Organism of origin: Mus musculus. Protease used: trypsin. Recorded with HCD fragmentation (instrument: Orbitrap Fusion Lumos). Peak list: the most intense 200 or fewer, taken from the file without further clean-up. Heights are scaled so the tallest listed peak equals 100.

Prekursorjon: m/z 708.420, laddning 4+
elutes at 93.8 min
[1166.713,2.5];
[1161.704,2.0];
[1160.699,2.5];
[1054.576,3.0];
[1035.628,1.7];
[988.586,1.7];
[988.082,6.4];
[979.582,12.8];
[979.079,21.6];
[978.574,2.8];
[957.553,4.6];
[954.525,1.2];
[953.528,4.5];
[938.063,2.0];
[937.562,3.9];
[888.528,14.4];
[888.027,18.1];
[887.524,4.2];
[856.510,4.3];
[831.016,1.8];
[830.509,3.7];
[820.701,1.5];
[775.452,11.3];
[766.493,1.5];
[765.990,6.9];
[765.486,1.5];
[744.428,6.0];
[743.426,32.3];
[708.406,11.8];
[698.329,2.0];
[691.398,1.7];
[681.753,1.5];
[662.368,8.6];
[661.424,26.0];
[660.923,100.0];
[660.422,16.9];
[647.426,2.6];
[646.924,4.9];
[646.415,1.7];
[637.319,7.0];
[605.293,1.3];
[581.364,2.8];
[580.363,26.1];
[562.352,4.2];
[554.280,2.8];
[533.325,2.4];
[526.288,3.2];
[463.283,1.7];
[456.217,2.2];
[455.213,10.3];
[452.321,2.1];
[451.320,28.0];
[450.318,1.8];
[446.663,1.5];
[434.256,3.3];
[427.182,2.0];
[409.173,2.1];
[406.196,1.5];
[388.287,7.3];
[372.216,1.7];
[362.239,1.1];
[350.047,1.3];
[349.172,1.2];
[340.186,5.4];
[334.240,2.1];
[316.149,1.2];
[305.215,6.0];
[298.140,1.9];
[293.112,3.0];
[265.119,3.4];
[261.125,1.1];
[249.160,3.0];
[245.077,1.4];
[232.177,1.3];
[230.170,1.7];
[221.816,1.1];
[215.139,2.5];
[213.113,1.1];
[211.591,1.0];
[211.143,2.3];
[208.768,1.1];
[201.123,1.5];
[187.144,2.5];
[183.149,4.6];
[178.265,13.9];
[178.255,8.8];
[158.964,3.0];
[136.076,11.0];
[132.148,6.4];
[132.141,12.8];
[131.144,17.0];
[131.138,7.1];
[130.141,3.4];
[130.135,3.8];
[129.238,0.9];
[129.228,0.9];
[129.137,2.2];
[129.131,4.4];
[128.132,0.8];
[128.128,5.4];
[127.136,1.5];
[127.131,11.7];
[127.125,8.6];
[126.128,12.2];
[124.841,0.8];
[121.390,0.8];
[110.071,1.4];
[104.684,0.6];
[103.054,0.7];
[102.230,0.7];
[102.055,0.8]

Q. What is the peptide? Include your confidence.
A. [TMTpro]-EVELLK[TMTpro]PIEDVTIYEK[TMTpro] (confidence 99%)

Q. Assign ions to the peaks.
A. 102.06 is immonium E, 126.13 is tag reporter, 127.13 is tag reporter, 127.13 is tag reporter, 127.14 is tag reporter, 128.13 is tag reporter, 128.13 is tag reporter, 129.13 is tag reporter, 129.14 is tag reporter, 130.14 is tag reporter, 130.14 is tag reporter, 131.14 is tag reporter, 131.14 is tag reporter, 132.14 is tag reporter, 132.15 is tag reporter, 136.08 is immonium Y, 183.15 is PI-CO internal, 187.14 is TI-CO internal, 201.12 is VT internal, 211.14 is PI internal, 215.14 is TI internal, 245.08 is ED internal, 265.12 is YE-CO internal, 293.11 is YE internal, 298.14 is DVT-H2O internal, 305.22 is whole tag, 316.15 is DVT internal, 340.19 is PIE internal, 372.22 is y3++, 406.20 is IYE internal, 434.26 is b1, 451.32 is y1, 452.32 is y1 13C, 455.21 is PIED internal, 456.22 is PIED internal 13C, 533.33 is b2, 554.28 is PIEDV internal, 562.35 is y2-H2O, 580.36 is y2, 581.36 is y2 13C, 660.92 is b6++, 661.42 is b6++ 13C, 662.37 is b3, 743.43 is y3, 744.43 is y3 13C, 765.99 is b8++, 766.49 is b8++ 13C, 775.45 is b4, 830.51 is b9++, 831.02 is b9++ 13C, 856.51 is y4, 888.03 is b10++, 888.53 is b10++ 13C, 937.56 is b11++, 938.06 is b11++ 13C, 957.55 is y5, 979.08 is b12-H2O++, 979.58 is b12-H2O++ 13C, 988.08 is b12++, 988.59 is b12++ 13C, 1035.63 is b13-H2O++

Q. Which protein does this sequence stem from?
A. Titin (Ttn, A2ASS6), residues 13185 to 13200.

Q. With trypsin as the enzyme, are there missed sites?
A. No site was missed.